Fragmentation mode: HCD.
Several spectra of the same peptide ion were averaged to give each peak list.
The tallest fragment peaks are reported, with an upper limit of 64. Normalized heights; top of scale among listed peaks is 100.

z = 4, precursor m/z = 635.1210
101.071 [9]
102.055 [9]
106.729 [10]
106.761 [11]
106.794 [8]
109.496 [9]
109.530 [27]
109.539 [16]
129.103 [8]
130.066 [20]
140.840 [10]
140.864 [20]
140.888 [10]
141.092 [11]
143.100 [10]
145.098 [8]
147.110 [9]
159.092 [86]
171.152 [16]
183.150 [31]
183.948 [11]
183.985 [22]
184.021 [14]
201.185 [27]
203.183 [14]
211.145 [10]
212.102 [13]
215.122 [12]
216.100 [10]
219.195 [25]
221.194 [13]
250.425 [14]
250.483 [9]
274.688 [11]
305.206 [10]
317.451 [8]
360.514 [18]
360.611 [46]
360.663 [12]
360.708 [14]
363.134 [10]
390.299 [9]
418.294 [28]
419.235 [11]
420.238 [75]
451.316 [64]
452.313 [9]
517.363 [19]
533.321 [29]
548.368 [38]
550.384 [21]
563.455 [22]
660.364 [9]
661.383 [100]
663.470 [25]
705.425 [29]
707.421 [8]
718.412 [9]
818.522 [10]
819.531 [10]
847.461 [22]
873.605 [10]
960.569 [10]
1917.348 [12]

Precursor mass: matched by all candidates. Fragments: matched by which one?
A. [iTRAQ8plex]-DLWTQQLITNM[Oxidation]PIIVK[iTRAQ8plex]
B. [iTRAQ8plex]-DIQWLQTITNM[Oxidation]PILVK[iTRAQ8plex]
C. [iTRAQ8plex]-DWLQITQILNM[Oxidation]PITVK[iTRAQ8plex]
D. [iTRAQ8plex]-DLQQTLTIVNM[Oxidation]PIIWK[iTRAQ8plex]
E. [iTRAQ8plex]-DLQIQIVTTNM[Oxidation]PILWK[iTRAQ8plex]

Best fit: B

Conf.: 0.98
Labelled peaks: 451.316 [y1] | 550.384 [y2] | 663.470 [y3] | 873.605 [y5] | 420.238 [b1] | 533.321 [b2] | 661.383 [b3] | 847.461 [b4] | 363.134 [int. TNM[Oxidation]] | 101.071 [immonium Q] | 159.092 [immonium W] | 452.313 [y1 M+1]